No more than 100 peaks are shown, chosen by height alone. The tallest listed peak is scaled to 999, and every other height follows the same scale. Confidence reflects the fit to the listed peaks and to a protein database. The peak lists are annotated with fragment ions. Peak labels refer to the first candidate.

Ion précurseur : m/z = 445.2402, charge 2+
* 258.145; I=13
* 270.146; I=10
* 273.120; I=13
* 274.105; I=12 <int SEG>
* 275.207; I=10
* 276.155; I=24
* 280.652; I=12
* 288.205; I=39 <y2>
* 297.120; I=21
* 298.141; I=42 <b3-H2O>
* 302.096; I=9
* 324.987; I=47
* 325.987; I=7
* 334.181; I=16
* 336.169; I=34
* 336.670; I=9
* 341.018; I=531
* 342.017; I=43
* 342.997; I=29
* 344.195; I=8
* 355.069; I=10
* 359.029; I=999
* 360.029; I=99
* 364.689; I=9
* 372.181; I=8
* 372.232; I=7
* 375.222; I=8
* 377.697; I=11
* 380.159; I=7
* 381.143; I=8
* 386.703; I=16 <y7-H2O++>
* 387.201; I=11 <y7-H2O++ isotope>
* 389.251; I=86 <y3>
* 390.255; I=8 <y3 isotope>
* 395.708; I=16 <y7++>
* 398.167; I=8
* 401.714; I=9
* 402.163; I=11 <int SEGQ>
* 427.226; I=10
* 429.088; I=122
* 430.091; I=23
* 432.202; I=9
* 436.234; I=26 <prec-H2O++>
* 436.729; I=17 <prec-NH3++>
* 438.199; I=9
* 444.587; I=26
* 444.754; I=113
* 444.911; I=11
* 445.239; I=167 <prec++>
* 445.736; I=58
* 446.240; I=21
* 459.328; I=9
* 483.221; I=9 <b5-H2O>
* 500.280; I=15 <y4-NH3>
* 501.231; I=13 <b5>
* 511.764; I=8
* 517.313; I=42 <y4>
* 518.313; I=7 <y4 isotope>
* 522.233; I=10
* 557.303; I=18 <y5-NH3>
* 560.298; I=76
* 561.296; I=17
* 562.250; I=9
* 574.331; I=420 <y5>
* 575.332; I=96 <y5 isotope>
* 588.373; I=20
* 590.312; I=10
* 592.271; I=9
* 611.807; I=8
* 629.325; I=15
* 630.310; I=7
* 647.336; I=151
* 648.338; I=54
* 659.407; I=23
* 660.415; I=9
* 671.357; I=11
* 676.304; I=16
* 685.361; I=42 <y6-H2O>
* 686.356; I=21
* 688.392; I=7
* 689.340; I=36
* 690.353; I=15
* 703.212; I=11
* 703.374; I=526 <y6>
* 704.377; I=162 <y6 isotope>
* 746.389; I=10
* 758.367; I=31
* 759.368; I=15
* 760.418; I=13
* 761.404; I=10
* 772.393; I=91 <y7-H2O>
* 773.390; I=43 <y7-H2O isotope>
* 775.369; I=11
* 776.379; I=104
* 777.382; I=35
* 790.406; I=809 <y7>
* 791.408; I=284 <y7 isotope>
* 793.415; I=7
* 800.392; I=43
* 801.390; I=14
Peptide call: VSEGQTIR [very high]
Chemical formula: C36H64N12O14
Theoretical neutral mass: 888.4665 Da
Error: -0.7 ppm
Intensity explained: 48%
Bond coverage: 6 of 7
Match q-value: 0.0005
Order not fixed by the main ion series: I7-R8
Probable co-eluting peptide: DDAEALKK [z=2] - 275.207 -> y2, 302.096 -> b3, 459.328 -> y4, 588.373 -> y5, 659.407 -> y6

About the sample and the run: Cleavage enzyme: trypsin. MS2 spectra: HCD, acquired on Orbitrap Exploris 480.